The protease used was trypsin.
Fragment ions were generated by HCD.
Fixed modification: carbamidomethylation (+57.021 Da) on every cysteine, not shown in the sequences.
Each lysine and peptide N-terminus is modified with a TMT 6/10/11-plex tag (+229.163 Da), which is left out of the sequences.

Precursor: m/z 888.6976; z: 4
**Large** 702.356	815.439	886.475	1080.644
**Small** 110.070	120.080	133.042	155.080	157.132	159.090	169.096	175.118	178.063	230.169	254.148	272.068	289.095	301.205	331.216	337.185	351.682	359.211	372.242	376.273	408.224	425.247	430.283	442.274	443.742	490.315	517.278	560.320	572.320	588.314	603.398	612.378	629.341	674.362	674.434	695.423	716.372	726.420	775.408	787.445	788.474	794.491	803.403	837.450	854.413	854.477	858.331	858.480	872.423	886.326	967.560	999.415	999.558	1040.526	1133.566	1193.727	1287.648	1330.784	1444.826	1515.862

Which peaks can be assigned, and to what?
175.12 = y1 | 442.27 = y4 | 612.38 = y6 | 726.42 = y7 | 854.48 = y8 | 967.56 = y9 | 1080.64 = y10 | 1193.73 = y11 | 1330.78 = y12 | 1444.83 = y13 | 1515.86 = y14 | 359.21 = b1 | 517.28 = b3 | 588.31 = b4 | 702.36 = b5 | 815.44 = b6 | 886.48 = b7 | 999.56 = b8 | 1287.65 = b10 | 425.25 = y4-NH3 | 837.45 = y8-NH3 | 331.22 = a1 | 560.32 = a4 | 674.36 = a5 | 787.45 = a6 | 858.48 = a7 | 169.10 = internal-PA | 289.10 = internal-CQ | 110.07 = imm(H) | 120.08 = imm(F) | 133.04 = imm(C(cam)) | 159.09 = imm(W) | 230.17 = intact tag

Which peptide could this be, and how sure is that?
ETGANLAICQWGFDDEANHLLLQNGLPAVR (99%)

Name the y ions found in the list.
y1, y4, y6, y7, y8, y9, y10, y11, y12, y13 and y14.

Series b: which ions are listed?
b1, b3, b4, b5, b6, b7, b8 and b10.

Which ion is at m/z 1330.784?
m/z 1330.784 represents y12, namely the last 12 residues (HLLLQNGLPAVR), charge 1+.